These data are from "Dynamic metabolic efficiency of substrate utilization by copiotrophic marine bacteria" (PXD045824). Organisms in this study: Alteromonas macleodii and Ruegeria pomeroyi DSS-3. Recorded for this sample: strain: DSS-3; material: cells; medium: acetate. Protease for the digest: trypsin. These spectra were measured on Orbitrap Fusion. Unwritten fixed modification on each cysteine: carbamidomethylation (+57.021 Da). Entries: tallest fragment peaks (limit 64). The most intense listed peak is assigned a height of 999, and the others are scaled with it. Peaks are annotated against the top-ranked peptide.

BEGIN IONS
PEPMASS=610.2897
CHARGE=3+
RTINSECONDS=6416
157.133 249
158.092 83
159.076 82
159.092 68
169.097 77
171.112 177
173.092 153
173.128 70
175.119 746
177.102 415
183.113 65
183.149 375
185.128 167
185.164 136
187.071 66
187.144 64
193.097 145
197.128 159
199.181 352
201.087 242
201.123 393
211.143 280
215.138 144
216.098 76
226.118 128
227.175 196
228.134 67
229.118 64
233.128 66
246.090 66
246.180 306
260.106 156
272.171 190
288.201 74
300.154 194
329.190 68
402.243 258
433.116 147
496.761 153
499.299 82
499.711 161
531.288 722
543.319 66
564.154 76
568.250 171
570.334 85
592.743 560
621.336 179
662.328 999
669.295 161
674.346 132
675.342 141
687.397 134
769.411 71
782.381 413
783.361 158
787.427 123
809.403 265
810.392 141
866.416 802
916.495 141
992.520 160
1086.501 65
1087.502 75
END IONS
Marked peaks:
* 175.12 = y1 +R
* 288.20 = y2 +L
* 402.24 = y3 +N
* 531.29 = y4 +E
* 662.33 = y5 +M
* 809.40 = y6 +F
* 866.42 = y7 +G
* 1086.50 = y9 +GY
* 227.18 = b2 +IL
* 158.09 = y1-17
* 199.18 = a2
* 300.15 = int(LAD)
* 1087.50 = y9 13C
Leading candidate: ILADNTDGYGFMENLR (prob. 99%)
PTMs: none
Elemental formula: C79H121N21O27S
Calculated monoisotopic mass: 1827.8461 Da
Precursor error: +0.6 ppm
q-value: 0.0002
Species: Ruegeria pomeroyi
Precursor neutral mass: 1827.847 Da
Order not fixed by the main ion series: A3-D7, G8-Y9